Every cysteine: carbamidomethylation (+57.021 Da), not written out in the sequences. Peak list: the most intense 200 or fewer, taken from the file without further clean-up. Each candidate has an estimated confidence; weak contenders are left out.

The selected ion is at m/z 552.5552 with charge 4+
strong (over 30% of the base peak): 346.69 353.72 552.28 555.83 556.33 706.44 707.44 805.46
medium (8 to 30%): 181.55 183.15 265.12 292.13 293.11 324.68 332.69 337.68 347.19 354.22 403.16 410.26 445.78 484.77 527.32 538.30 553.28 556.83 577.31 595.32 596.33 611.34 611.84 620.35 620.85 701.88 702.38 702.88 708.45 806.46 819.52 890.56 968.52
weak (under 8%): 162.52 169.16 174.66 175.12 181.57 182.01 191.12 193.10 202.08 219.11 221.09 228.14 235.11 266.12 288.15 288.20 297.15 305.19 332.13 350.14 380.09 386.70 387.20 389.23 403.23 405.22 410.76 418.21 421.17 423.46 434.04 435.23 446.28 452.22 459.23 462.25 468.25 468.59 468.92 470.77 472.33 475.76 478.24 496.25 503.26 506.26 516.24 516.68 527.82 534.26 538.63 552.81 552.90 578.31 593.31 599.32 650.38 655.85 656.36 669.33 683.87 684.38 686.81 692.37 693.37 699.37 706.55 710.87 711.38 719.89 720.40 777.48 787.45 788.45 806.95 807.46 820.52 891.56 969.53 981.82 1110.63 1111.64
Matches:
1. GVTHTVPIYEGYALPHAILR [firm, 99%]
Calculated mass: 2206.1899 Da
Precursor error: +0.8 ppm
Share of listed intensity explained: 71%
Neutral mass: 2206.192 Da
Order taken from the database: G1-V2, T3-T5, A17-I18
Marked peaks:
175.12	y1
193.10	int(GY-CO)
221.09	int(GY)
265.12	int(YE-CO)
266.12	int(YE-CO) iso1
288.20	y2
292.13	int(GYA)
293.11	int(YE)
305.19	y5²⁺
332.13	int(YEG-H2O)
337.68	b7-H2O²⁺
346.69	b7²⁺
347.19	b7²⁺ iso1
350.14	int(YEG)
353.72	y6²⁺
354.22	y6²⁺ iso1
403.23	b8²⁺
405.22	int(GYAL)
410.26	y7²⁺
410.76	y7²⁺ iso1
445.78	y8²⁺
446.28	y8²⁺ iso1
468.25	y12³⁺
468.59	y12³⁺ iso1
468.92	y12³⁺ iso2
472.33	y4
475.76	b9-H2O²⁺
478.24	b5-H2O
484.77	b9²⁺
496.25	b5
527.32	y9²⁺
527.82	y9²⁺ iso1
538.30	y14³⁺
538.63	y14³⁺ iso1
555.83	y10²⁺
556.33	y10²⁺ iso1
556.83	y10²⁺ iso2
577.31	b6-H2O
595.32	b6
596.33	b6 iso1
611.34	y11-H2O²⁺
611.84	y11-H2O²⁺ iso1
620.35	y11²⁺
620.85	y11²⁺ iso1
684.38	y18³⁺
692.37	b7
693.37	y12-NH3²⁺
701.88	y12²⁺
702.38	y12²⁺ iso1
702.88	y12²⁺ iso2
706.44	y6
707.44	y6 iso1
708.45	y6 iso2
787.45	b8-H2O
788.45	b8-H2O iso1
805.46	b8
806.46	b8 iso1
819.52	y7
820.52	y7 iso1
890.56	y8
891.56	y8 iso1
968.52	b9
969.53	b9 iso1
1110.63	y10
1111.64	y10 iso1

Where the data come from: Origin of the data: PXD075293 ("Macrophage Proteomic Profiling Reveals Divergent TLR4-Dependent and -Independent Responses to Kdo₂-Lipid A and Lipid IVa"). Source organism: Mus musculus. Immortalized mouse bone-marrow-derived macrophages were stimulated with hexa-acylated Kdo2-lipid A or tetra-acylated lipid IVa extracellularly, by transfection, or by Pam3CSK4 priming followed by transfection (non-canonical inflammasome stimulation), and profiled by label-free proteomics. These runs are a pilot comparing acyloxyacyl hydrolase (AOAH) knockout and wild-type macrophages under double stimulation with Kdo2-lipid A. Recorded for this sample: strain: immortalized bone-marrow-derived macrophages (iBMDM); material: cells; genotype: wild type; treatment: Pam3CSK4 priming then transfected Kdo2-lipid A (double stimulation); time: 6 h priming then 24 h transfection. The protease used was trypsin. Instrument: LTQ Orbitrap Elite (fragmentation by HCD).